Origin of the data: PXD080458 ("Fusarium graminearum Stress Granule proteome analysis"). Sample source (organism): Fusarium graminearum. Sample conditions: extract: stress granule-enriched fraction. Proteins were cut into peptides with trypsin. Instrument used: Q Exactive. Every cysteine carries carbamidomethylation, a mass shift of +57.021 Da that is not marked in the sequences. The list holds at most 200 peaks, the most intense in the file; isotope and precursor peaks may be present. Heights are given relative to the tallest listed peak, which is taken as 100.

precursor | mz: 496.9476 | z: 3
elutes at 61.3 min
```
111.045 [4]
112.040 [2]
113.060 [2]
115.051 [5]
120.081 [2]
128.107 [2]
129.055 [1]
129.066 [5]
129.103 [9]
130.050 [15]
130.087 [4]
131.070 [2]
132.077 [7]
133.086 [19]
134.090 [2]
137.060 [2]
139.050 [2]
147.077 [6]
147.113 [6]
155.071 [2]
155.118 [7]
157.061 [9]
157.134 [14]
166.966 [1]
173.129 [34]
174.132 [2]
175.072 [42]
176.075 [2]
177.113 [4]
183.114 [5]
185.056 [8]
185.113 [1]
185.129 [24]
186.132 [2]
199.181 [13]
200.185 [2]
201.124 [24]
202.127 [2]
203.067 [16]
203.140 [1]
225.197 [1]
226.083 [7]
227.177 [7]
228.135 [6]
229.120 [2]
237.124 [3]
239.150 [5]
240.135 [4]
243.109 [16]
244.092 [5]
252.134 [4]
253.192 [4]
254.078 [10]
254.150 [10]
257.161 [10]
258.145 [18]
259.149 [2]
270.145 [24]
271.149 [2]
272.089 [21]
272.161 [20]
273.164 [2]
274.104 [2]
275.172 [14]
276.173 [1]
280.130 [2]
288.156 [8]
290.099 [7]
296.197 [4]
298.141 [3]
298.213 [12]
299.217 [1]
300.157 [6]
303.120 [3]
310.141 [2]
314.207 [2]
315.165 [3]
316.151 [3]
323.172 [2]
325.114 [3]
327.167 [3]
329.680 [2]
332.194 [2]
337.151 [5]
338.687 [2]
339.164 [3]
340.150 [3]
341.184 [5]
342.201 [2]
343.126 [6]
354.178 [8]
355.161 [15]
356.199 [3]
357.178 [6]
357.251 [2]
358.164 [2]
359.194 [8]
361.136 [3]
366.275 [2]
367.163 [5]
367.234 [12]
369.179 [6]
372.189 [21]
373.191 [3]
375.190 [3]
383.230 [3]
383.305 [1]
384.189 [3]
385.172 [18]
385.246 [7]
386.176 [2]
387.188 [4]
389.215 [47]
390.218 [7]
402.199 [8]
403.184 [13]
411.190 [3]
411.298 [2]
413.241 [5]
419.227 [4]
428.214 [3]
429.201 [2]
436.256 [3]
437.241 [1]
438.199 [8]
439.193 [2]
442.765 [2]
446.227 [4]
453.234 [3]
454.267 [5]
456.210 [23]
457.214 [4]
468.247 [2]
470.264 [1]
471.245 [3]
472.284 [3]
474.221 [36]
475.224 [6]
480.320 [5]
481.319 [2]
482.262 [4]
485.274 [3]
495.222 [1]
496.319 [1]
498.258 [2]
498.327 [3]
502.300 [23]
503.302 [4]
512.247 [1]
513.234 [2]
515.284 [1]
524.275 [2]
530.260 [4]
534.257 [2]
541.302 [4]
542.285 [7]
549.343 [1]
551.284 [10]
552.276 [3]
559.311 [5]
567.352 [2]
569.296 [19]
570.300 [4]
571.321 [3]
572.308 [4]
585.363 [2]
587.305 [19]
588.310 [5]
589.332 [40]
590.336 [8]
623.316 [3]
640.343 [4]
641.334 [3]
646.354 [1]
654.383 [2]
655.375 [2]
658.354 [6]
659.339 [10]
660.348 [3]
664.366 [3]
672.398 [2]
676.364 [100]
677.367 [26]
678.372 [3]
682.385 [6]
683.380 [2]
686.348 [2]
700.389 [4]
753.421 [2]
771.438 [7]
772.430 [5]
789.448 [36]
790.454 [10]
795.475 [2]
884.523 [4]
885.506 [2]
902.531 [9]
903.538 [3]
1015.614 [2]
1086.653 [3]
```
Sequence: DSSIALLLSSINQK, 0.99
PTMs: none; Mass error: +1.0 ppm; Explained intensity: 70%; Bonds covered: 12 of 13; Taxon: Gibberella zeae; Residues whose order the peaks leave open: D1-S2
What each peak is: y1-H2O (129.10); y1-NH3 (130.09); y1 (147.11); internal-IA-CO (157.13); internal-SI-CO (173.13); internal-SI-CO+i (174.13); a2 (175.07); a2+i (176.08); internal-SI-H2O (183.11); b2-H2O (185.06); internal-IA (185.13); internal-IA+i (186.13); internal-LL-CO (199.18); internal-LL-CO+i (200.19); internal-SI (201.12); internal-SI+i (202.13); b2 (203.07); internal-LL (227.18); internal-IN (228.14); internal-NQ (243.11); internal-SIA-H2O (254.15); y2-H2O (257.16); y2-NH3 (258.15); y2-NH3+i (259.15); internal-SSI-H2O (270.15); internal-SSI-H2O+i (271.15); b3-H2O (272.09); internal-SIA (272.16); internal-SIA+i (273.16); y2 (275.17); y2+i (276.17); internal-SSI (288.16); b3 (290.10); internal-LLS-H2O (296.20); internal-IAL (298.21); internal-IAL+i (299.22); internal-LLS (314.21); internal-SIN (315.17); y6-H2O^2 (329.68); y6^2 (338.69); internal-SSIA (359.19); y3-NH3 (372.19); y3-NH3+i (373.19); a4 (375.19); b4-H2O (385.17); internal-SIAL (385.25); b4-H2O+i (386.18); y3 (389.22); y3+i (390.22); internal-SSIN (402.20); b4 (403.18); internal-IALL (411.30); y8-H2O^2 (442.77); a5 (446.23); b5-H2O (456.21); b5-H2O+i (457.21); b5 (474.22); b5+i (475.22); y4-NH3 (485.27); y4 (502.30); y4+i (503.30); a6 (559.31); b6-H2O (569.30); b6-H2O+i (570.30); y5-H2O (571.32); y5-NH3 (572.31); b6 (587.31); b6+i (588.31); y5 (589.33); y5+i (590.34); y6-H2O (658.35); y6-NH3 (659.34); y6-NH3+i (660.35); a7 (672.40); y6 (676.36); y6+i (677.37); y6+2i (678.37); b7-H2O (682.39); b7 (700.39); y7-H2O (771.44); y7 (789.45); y7+i (790.45); y8-H2O (884.52); y8-NH3 (885.51); y8 (902.53); y8+i (903.54); y9 (1015.61); y10 (1086.65)